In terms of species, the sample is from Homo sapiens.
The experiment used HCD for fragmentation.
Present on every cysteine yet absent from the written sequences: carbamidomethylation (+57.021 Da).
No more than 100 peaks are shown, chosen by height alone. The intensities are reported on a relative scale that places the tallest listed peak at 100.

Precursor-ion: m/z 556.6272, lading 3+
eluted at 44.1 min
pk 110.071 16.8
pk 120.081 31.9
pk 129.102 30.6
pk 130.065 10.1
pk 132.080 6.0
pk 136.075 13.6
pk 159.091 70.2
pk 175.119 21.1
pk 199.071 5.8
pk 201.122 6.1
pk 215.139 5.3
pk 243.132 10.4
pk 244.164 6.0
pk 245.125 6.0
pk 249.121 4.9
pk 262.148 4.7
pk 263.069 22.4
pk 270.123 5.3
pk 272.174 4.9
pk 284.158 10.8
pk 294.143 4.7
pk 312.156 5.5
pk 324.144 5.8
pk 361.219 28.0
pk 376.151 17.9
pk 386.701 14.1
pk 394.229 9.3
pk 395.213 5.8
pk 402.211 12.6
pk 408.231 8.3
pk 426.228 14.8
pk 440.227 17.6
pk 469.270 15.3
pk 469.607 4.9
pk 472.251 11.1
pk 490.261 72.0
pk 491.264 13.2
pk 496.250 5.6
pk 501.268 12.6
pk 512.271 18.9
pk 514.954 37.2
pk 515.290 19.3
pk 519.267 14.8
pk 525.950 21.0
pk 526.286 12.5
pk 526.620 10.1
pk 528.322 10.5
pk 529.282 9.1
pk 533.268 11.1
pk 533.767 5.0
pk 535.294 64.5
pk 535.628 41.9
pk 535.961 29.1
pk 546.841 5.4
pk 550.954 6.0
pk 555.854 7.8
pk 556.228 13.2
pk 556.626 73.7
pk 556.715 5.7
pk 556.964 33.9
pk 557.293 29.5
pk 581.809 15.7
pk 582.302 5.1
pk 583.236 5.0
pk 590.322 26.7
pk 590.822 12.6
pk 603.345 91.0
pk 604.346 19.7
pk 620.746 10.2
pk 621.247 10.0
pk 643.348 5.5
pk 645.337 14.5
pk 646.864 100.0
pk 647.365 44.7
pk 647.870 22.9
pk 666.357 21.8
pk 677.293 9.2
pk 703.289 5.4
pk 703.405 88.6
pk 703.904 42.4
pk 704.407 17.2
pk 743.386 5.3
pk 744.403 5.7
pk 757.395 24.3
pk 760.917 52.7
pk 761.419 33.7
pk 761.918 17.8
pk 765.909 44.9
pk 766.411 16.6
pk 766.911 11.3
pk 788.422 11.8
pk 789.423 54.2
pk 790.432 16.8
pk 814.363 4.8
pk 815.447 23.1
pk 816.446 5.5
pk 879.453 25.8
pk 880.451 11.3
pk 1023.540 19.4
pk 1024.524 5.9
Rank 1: M[+15.9949]DLLRPHWLEVSR
Confidence in the match: firm
Lower-ranked matches: n/a
PTMs: oxidation on M1; Precursor error: -0.9 ppm; Explained intensity: 72%; Cleavages seen: 11 of 12; Neutral mass: 1666.860 Da; Residues whose order the peaks leave open: P6-H7
Peak labels:
immonium H	110.071
immonium W	159.091
y1	175.119
b2-CH4SO	199.071
internal-LE-CO	215.139
internal-LE	243.132
y2-NH3	245.125
y2	262.148
b2	263.069
b3-CH4SO	312.156
internal-HW	324.144
y3	361.219
b3	376.151
y6-NH3++	386.701
y6++	395.213
b7++	440.227
y11+++	469.270
y11+++ 13C	469.607
y4-H2O	472.251
y4	490.261
y4 13C	491.264
y8++	512.271
b8++	533.268
b8++ 13C	533.767
parent-CH4SO+++	535.294
parent-CH4SO+++ 13C	535.628
parent-CH4SO+++ 13C2	535.961
parent-NH3+++	550.954
parent+++	556.626
parent+++ 13C	556.964
parent+++ 13C2	557.293
y9-NH3++	581.809
y9++	590.322
y9++ 13C	590.822
y5	603.345
y5 13C	604.346
b5	645.337
y10++	646.864
y10++ 13C	647.365
y10++ 13C2	647.870
y11++	703.405
y11++ 13C	703.904
y11++ 13C2	704.407
y12++	760.917
y12++ 13C	761.419
y12++ 13C2	761.918
y6	789.423
y6 13C	790.432
b7-CH4SO	815.447
b7-CH4SO 13C	816.446
b7	879.453
b7 13C	880.451
y8	1023.540